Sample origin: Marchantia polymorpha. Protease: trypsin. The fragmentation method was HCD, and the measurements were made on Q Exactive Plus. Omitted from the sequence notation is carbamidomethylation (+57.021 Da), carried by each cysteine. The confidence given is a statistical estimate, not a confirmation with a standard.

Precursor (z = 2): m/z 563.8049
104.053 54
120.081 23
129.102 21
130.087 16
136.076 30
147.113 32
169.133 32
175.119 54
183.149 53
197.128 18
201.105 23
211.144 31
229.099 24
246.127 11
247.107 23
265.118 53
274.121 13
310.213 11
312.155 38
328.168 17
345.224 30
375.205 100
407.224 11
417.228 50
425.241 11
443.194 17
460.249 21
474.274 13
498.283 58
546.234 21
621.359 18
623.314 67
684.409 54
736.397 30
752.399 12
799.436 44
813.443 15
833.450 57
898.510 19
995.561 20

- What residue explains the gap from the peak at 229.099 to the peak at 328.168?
  Gap: 99.069 | Match: valine (V) | Residue mass: 99.068

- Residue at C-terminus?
  The residue is lysine (K).

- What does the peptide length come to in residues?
  The peptide is 10 residues long.

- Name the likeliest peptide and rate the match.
  MPVDPIVPMK (99%)

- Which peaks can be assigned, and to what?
  - imm(M), 104.053
- y1-H2O, 129.102
- y1-NH3, 130.087
- y1, 147.113
- internal PV-CO, 169.133
- internal PI-CO, 183.149
- internal PV, 197.128
- a2, 201.105
- internal PI, 211.144
- b2, 229.099
- internal PIV, 310.213
- internal PVD, 312.155
- b3, 328.168
- y3, 375.205
- internal VDPI, 425.241
- b4, 443.194
- y4, 474.274
- y9^2+, 498.283
- internal PVDPIV, 621.359
- y6, 684.409
- b7, 752.399
- y7, 799.436
- y8, 898.510
- y9, 995.561

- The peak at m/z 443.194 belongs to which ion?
  The peak at m/z 443.194 is b4: the first 4 residues (MPVD), charge 1+.

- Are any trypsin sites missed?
  Missed sites: 0.

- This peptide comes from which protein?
  Uncharacterized protein (AXG93_879s1030, A0A176WTN7), residues 240 to 249.

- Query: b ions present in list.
  b2, b3, b4 and b7.